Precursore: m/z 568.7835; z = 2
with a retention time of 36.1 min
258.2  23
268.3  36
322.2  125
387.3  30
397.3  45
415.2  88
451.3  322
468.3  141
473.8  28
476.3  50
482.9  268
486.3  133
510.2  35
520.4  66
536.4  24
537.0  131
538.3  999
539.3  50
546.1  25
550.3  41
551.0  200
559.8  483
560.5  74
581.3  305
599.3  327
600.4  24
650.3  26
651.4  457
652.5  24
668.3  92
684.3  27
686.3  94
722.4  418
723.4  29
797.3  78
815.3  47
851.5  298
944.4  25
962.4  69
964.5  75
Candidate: ATIEALSEM(+15.99)R, 0.99
Modified residues: oxidation on M9
Molecular formula: C46H81N13O18S
Precursor mass error: -1.7 ppm
Explained intensity: 88%
Bonds covered: 8 of 9
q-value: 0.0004
Protein: Small ribosomal subunit protein uS5 (rpsE, Q8A493)
Protein positions: 144-153
Measured neutral mass: 1135.552 Da
Marked peaks: [(538.3, "y4+"), (559.8, "prec-H2O++"), (651.4, "y5+"), (722.4, "y6+"), (599.3, "b6+"), (451.3, "y3+"), (581.3, "b6-H2O+"), (851.5, "y7+"), (482.9, "y8++"), (468.3, "b5-H2O+"), (486.3, "b5+"), (322.2, "y2+"), (686.3, "b7+"), (668.3, "b7-H2O+"), (415.2, "b4+"), (797.3, "b8-H2O+"), (964.5, "y8+"), (962.4, "b9+"), (539.3, "y4+ iso1"), (815.3, "b8+"), (397.3, "b4-H2O+"), (268.3, "b3-H2O+"), (387.3, "a4+"), (723.4, "y6+ iso1"), (944.4, "b9-H2O+"), (600.4, "b6+ iso1"), (652.5, "y5+ iso1"), (258.2, "a3+")]

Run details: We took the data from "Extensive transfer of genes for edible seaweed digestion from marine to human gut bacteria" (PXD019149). Sampled organism(s): Bacteroides thetaiotaomicron. Bacteroides thetaiotaomicron strain 3731 was grown on seaweed-derived carrageenan or galactose as the sole carbon source, in triplicate. Soluble, secreted and membrane proteomes were enriched and analysed by LC-MS/MS to find proteins used in seaweed polysaccharide degradation. Sample conditions: strain: 3731. The sample was digested using trypsin. Acquired on LTQ Orbitrap Classic with CID. Fragment m/z values are accurate only to about 0.5.